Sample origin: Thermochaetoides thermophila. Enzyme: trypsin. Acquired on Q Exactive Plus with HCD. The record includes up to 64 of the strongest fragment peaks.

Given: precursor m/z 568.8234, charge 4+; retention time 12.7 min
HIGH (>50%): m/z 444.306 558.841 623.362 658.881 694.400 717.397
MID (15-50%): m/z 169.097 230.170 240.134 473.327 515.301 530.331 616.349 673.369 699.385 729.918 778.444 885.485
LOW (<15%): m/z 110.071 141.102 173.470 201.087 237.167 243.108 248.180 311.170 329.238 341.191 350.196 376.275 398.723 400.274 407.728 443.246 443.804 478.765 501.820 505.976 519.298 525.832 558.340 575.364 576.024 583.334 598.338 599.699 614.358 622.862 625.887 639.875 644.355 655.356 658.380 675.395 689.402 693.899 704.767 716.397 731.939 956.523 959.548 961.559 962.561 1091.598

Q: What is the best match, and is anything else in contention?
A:
* (+229.16)-VADTTPAAAEGGN(+0.98)GK(+229.16)PK(+229.16) (99%)

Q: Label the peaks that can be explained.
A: 141.102 -> internal PA-CO, 169.097 -> internal PA, 201.087 -> internal AE, 230.170 -> cleaved tag, 237.167 -> y2++, 240.134 -> internal PAA, 311.170 -> internal PAAA, 329.238 -> b1, 376.275 -> y1, 400.274 -> b2, 444.306 -> y4++, 473.327 -> y2, 501.820 -> y5++, 515.301 -> b3, 519.298 -> y12+++, 530.331 -> y6++, 558.841 -> y7++, 598.338 -> b4-H2O, 614.358 -> y8-H2O++, 616.349 -> b4, 623.362 -> y8++, 658.881 -> y9++, 689.402 -> a5, 694.400 -> y10++, 699.385 -> b5-H2O, 717.397 -> b5, 729.918 -> y11++, 778.444 -> y12++, 885.485 -> b7, 956.523 -> b8

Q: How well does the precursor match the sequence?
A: Calculated m/z 568.8243 implies an error of -1.5 ppm.

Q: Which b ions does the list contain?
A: b1, b2, b3, b4, b5, b7 and b8.

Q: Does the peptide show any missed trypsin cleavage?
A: Count: 0.

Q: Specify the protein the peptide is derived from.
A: Putative tRNA-binding protein (CTHT_0035530, G0S6Y9, Chaetomium thermophilum), residues 173 to 189.